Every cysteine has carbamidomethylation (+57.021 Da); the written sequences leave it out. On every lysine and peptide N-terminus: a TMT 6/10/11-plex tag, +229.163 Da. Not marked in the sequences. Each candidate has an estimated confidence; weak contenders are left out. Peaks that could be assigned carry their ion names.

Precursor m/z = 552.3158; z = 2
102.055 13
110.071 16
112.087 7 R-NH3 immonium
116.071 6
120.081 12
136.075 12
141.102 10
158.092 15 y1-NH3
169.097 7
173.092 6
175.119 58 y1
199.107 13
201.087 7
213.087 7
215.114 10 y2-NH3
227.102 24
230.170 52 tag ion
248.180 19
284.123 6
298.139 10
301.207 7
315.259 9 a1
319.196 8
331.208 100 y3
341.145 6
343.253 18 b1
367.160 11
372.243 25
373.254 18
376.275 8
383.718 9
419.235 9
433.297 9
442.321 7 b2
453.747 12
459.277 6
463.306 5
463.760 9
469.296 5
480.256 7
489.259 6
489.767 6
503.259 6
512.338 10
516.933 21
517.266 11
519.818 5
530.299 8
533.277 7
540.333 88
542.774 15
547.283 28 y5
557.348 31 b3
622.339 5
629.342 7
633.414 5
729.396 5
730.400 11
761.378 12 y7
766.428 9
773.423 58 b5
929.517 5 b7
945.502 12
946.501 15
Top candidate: IVDTDVGR
Estimated confidence: 90%
Mods: only the fixed ones | Elemental formula: C44[13C]4H83N12[15N]O16 | Matched intensity: 41% | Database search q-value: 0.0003 | Neutral mass: 1102.617 Da | Residues the ladder does not order: T4-D5, V6-G7

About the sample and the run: The specimen is from Oceanidesulfovibrio marinus. Sample details: run type: fraction series; strain: CS1; material: cells. Digested with trypsin. Run on Q Exactive Plus, fragmented with HCD.